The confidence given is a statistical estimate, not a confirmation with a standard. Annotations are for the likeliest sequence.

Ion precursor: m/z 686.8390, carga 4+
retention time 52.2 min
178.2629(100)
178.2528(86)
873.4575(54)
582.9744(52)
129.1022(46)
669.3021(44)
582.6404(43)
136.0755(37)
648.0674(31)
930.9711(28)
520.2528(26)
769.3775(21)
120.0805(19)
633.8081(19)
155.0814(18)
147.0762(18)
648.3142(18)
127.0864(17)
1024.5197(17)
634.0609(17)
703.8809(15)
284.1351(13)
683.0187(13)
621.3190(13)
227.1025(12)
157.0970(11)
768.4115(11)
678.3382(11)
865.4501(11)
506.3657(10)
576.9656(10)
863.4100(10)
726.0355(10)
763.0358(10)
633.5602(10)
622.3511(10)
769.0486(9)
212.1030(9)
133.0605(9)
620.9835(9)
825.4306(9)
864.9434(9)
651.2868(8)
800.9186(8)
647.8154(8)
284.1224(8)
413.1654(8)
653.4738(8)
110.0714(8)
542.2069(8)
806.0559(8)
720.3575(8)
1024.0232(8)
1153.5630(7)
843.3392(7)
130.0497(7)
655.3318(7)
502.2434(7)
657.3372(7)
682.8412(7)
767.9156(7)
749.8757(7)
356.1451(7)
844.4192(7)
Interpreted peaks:
y14++: 873.4575
y14+++ M+1: 582.9744
a2+: 129.1022
y14+++: 582.6404
imm Y: 136.0755
y15++: 930.9711
y19+++ M+1: 769.3775
y21++++ M+1: 633.8081
y1+: 147.0762
y17++ M+1: 1024.5197
y21++++ M+2: 634.0609
y11++: 703.8809
y2+: 284.1351
y17+++: 683.0187
y15+++ M+1: 621.3190
b2+: 157.0970
y12++ M+1: 768.4115
y14-NH3++ M+1: 865.4501
y22+++: 863.4100
y18+++: 726.0355
y21++++: 633.5602
y10++: 622.3511
y19+++: 769.0486
y15+++: 620.9835
y14-NH3++: 864.9434
y22++++: 647.8154
internal GPE: 284.1224
internal GPEE: 413.1654
imm H: 110.0714
y17++: 1024.0232
y1-NH3+: 130.0497
y12++: 767.9156
internal PEE: 356.1451
y21+++: 844.4192
Best hit: GVGPEEESVDPNQYYKIRSQAIHQ, probability 99%
Modifications: none
Precursor mass error: +2.4 ppm
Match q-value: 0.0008

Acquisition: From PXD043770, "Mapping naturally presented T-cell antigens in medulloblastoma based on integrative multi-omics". The specimen is from Homo sapiens. Sample conditions: material: brain tumor tissue; clinical group: medulloblastoma; extract: HLA class II immunoprecipitation (Tü39 and L243). Peptides analyzed as is, no protease digest. Spectra from Orbitrap Fusion Lumos, fragmentation method HCD.